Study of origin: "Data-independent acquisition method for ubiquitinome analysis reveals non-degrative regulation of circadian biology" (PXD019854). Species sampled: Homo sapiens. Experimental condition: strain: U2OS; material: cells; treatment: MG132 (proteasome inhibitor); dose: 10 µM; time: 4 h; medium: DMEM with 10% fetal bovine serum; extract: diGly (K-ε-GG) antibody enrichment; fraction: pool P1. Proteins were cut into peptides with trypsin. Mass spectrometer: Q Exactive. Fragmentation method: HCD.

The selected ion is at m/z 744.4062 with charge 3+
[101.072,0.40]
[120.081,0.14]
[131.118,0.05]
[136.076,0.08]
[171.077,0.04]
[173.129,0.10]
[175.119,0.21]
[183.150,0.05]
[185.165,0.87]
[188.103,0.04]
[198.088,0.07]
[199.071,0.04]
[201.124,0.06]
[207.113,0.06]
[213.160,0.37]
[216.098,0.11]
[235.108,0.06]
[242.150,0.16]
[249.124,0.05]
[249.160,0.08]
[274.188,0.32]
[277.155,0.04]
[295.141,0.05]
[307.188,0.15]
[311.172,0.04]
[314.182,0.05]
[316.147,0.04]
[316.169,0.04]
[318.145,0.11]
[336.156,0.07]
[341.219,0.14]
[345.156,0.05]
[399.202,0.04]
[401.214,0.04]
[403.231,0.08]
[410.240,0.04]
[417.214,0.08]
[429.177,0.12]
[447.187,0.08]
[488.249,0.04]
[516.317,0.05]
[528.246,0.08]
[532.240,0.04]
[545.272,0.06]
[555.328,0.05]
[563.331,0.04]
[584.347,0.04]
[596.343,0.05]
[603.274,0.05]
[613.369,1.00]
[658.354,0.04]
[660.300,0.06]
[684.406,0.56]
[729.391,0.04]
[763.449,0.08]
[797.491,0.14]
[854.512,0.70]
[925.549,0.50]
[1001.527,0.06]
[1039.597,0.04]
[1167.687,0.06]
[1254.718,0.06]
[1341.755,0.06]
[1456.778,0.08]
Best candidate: VLQSFTVDSSK(gg)AGLAPLEVR
Confidence in the match: firm, 99%
Molecular formula: C98H163N27O32
Calculated mass: 2230.1957 Da
Mass error: +0.5 ppm
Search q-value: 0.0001
Protein match: Filamin-B (FLNB, O75369)
Organism: Homo sapiens
Measured neutral mass: 2230.197 Da
Order not shown by the fragments: V1-L2, S4-V7
Matched peaks: imm(Q) 101.072 | imm(F) 120.081 | internal TV-CO 173.129 | y_1 175.119 | a_2 185.165 | internal QS-CO 188.103 | internal QS-H2O 198.088 | internal TV 201.124 | internal SF-CO 207.113 | b_2 213.160 | internal QS 216.098 | internal SF 235.108 | internal LQ 242.150 | internal FT 249.124 | y_2 274.188 | y_5++ 307.188 | internal K(gg)A 314.182 | internal SFT-H2O 318.145 | internal SFT 336.156 | b_3 341.219 | internal SSK(gg)-H2O 399.202 | internal SK(gg)A 401.214 | y_3 403.231 | b_4-H2O 410.240 | internal SSK(gg) 417.214 | internal SSK(gg)A 488.249 | y_4 516.317 | internal DSSK(gg) 532.240 | y_10++ 584.347 | y_5-NH3 596.343 | y_5 613.369 | b_6-H2O 658.354 | y_6 684.406 | y_7 797.491 | y_8 854.512 | y_9 925.549 | y_18-NH3++ 1001.527 | y_10 1167.687 | y_11 1254.718 | y_12 1341.755 | y_13 1456.778